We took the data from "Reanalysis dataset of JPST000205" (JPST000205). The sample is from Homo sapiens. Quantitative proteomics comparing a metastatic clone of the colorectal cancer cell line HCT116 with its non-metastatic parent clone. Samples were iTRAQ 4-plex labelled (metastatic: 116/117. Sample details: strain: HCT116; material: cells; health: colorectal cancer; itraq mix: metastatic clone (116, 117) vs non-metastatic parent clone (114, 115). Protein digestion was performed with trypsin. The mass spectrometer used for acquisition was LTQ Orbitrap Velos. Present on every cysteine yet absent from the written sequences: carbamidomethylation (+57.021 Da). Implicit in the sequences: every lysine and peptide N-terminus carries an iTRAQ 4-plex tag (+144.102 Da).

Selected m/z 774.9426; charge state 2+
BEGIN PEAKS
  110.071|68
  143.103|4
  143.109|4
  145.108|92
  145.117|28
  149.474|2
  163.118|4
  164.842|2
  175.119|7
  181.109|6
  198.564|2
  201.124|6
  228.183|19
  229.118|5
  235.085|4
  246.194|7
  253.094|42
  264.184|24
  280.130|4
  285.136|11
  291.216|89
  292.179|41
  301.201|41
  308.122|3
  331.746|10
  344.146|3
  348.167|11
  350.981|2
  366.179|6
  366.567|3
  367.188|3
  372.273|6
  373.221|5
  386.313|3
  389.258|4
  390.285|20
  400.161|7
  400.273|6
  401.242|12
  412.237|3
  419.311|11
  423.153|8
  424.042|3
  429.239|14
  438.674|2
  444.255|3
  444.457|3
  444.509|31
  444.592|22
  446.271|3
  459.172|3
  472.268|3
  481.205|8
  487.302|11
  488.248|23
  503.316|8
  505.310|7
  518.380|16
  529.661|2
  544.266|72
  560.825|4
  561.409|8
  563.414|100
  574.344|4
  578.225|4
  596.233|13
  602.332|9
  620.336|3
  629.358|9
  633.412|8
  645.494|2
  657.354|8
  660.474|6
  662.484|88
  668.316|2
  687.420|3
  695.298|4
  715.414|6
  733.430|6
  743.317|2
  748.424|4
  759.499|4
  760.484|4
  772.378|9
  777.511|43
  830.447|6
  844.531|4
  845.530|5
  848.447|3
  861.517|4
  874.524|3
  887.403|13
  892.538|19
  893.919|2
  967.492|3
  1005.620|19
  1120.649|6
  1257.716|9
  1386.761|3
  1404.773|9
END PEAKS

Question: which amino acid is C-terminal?
Lysine, i.e. K.

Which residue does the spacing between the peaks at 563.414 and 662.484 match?
Peak-to-peak difference 99.070; matches valine (V), residue mass 99.068.

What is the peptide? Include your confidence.
#1 FHDIDDVKK: 99%

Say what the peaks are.
110.071 -> Imm-H, 201.124 -> internal DI-CO, 229.118 -> internal DI, 253.094 -> internal HD, 264.184 -> a1, 291.216 -> y1, 292.179 -> b1, 344.146 -> internal DID, 366.179 -> internal HDI, 372.273 -> internal VK, 389.258 -> y4(2+), 401.242 -> a2, 429.239 -> b2, 459.172 -> internal DIDD, 481.205 -> internal HDID, 487.302 -> internal DVK, 503.316 -> y6(2+), 544.266 -> b3, 560.825 -> y7(2+), 563.414 -> y2, 602.332 -> internal DDVK, 629.358 -> y8(2+), 657.354 -> b4, 662.484 -> y3, 759.499 -> y4-H2O, 760.484 -> y4-NH3, 772.378 -> b5, 777.511 -> y4, 874.524 -> y5-H2O, 887.403 -> b6, 892.538 -> y5, 1005.620 -> y6, 1120.649 -> y7, 1257.716 -> y8